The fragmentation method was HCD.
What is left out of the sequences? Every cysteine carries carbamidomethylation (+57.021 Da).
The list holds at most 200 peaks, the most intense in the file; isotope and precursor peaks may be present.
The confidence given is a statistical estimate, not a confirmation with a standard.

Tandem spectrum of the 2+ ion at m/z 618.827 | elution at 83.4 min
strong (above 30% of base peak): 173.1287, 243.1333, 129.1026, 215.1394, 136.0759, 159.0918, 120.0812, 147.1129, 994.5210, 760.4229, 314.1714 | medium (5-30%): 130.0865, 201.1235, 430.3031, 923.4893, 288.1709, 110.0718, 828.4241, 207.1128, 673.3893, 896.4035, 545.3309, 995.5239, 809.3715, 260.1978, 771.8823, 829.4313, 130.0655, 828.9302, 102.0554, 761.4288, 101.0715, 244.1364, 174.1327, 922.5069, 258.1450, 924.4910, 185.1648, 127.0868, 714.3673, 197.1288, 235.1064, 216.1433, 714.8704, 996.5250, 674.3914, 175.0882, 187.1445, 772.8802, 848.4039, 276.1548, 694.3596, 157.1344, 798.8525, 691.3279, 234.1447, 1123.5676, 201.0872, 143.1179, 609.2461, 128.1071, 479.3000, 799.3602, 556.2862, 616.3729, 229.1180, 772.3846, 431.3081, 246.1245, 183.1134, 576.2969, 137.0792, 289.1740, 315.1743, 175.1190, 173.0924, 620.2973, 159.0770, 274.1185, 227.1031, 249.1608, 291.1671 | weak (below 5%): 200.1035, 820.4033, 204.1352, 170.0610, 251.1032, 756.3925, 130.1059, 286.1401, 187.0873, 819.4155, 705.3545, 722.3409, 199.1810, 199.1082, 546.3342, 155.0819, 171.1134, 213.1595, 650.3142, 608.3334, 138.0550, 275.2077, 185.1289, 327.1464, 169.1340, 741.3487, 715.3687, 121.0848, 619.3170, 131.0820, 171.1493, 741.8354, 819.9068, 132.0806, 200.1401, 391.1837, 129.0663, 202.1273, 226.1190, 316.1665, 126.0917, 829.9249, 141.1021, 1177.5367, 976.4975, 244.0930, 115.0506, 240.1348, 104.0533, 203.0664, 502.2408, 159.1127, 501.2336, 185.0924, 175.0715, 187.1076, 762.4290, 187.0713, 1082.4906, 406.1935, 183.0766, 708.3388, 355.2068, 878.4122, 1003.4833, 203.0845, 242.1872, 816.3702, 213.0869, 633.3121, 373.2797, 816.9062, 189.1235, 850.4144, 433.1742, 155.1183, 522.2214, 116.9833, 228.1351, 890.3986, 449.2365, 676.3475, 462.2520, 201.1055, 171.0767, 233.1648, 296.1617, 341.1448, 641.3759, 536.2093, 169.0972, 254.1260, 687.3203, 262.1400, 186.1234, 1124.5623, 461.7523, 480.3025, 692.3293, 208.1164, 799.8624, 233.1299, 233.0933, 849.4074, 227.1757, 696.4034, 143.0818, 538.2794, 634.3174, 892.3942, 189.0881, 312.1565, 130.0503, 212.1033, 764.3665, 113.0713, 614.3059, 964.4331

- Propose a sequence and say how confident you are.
  1. IEAYSGAN[+0.9840]GILK: 0.99

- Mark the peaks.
  y1 147.1129
y2 260.1978
y3 373.2797
y4 430.3031
y5 545.3309
y6 616.3729
y7 673.3893
y8 760.4229
y9 923.4893
y9^2 462.2520
y10 994.5210
y11 1123.5676
b2 243.1333
b3 314.1714
y1-H2O 129.1026
y1-NH3 130.0865
y2-H2O 242.1872
b3-H2O 296.1617
a2 215.1394
internal GAN[+0.9840] 244.0930
internal N[+0.9840]GI 286.1401
imm(E) 102.0554
imm(Y) 136.0759
imm(Y) 13C 137.0792
a2 13C 216.1433
b2 13C 244.1364
b3 13C 315.1743
y4 13C 431.3081
y5 13C 546.3342
y7 13C 674.3914
y8 13C 761.4288
y8 13C2 762.4290
y9 13C 924.4910
y10 13C 995.5239
y10 13C2 996.5250
y11 13C 1124.5623

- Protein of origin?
  3-hydroxyisobutyrate dehydrogenase, mitochondrial (HIBADH, P31937), residues 110 to 121.